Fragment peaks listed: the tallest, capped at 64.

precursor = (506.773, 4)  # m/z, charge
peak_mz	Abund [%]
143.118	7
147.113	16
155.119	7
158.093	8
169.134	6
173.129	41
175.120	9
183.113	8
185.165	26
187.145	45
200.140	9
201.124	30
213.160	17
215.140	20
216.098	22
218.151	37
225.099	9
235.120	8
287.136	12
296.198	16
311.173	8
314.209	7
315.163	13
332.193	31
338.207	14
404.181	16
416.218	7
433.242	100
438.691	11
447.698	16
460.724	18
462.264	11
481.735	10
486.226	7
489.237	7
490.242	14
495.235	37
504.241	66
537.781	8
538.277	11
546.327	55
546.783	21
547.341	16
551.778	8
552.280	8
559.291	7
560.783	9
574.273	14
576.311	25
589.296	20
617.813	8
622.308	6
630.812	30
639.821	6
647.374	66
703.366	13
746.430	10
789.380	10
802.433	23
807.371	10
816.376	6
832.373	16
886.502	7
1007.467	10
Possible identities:
- LSLMHSHNSIGTVTLTNAK, 99%
Modified residues: none
Elemental formula: C86H146N26O28S
Calculated monoisotopic mass: 2023.0521 Da
Backbone bonds with an ion: 13 of 18
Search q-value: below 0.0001
Source protein: Vitellogenin A (VgA, A0A1L5LBJ0)
Location: 765-783
Measured neutral mass: 2023.063 Da
Peak identities:
y1	147.113
y2	218.151
y3	332.193
y4	433.242
y5	546.327
y6	647.374
b2	201.124
b3	314.209
b8 2+	460.724
b9	1007.467
b9 2+	504.241
b10 2+	560.783
b11 2+	589.296
b12 2+	639.821
y2-H2O	200.140
y4-NH3	416.218
y9-H2O	886.502
b2-H2O	183.113
b3-H2O	296.198
b9-H2O 2+	495.235
b10-H2O 2+	551.778
b12-H2O 2+	630.812
a2	173.129
internal TL-CO	187.145
internal TL	215.140
internal TN	216.098
internal HS	225.099
internal TNA	287.136
b10-H2O 2+ isotope	552.280

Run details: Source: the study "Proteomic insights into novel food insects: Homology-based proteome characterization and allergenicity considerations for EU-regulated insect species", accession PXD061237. Sample conditions: material: dried whole insect powder. The enzyme used for digestion was trypsin. The mass spectrometer used for acquisition was Q Exactive HF.